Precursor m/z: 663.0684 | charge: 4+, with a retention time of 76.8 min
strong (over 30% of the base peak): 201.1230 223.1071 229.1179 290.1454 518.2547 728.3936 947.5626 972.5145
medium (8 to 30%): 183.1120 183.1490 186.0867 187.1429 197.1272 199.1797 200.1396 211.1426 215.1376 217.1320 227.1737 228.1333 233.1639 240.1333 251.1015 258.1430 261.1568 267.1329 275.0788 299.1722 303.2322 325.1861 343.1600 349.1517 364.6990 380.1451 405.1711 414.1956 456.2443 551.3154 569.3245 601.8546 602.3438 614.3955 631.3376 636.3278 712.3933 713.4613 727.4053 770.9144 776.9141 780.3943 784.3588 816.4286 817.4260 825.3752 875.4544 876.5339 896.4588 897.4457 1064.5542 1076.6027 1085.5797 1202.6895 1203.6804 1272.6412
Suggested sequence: DINAYNC[Carbamidomethyl]EEPTEKLPFPIIDDR (high, 99%)
Monoisotopic mass: 2648.2428 Da
Precursor mass error: +0.6 ppm
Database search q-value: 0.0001
Protein: Peroxiredoxin-6 (PRDX6, P30041)
Position in protein: 85-106
Observed mass: 2648.244 Da
Residues whose order the peaks leave open: D1-I2, Y5-E9, P10-K13, D21-R22
Identified fragments: 201.12 = a2, 972.51 = y8, 728.39 = y6, 290.15 = y2, 518.25 = y4, 229.12 = b2, 414.20 = b4, 343.16 = b3, 199.18 = int(II-CO), 364.70 = y6²⁺, 569.32 = int(PTEKL), 183.15 = int(LP-CO), 228.13 = int(IN), 631.34 = y5, 456.24 = int(PTEK), 211.14 = int(LP), 405.17 = y3, 1085.58 = y9, 240.13 = int(EK-H2O), 875.45 = y7, 299.17 = int(INA), 770.91 = y13²⁺, 200.14 = int(IN-CO), 258.14 = int(EK), 227.17 = int(II), 186.09 = int(NA), 275.08 = int(NC[Carbamidomethyl]), 349.15 = int(NAY)

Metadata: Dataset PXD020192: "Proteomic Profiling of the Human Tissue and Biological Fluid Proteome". The sample originates from Homo sapiens. The sample: material: medulla oblongata; clinical group: normal. Protein cleavage by trypsin. The instrument was Q Exactive HF, and the fragmentation method was HCD.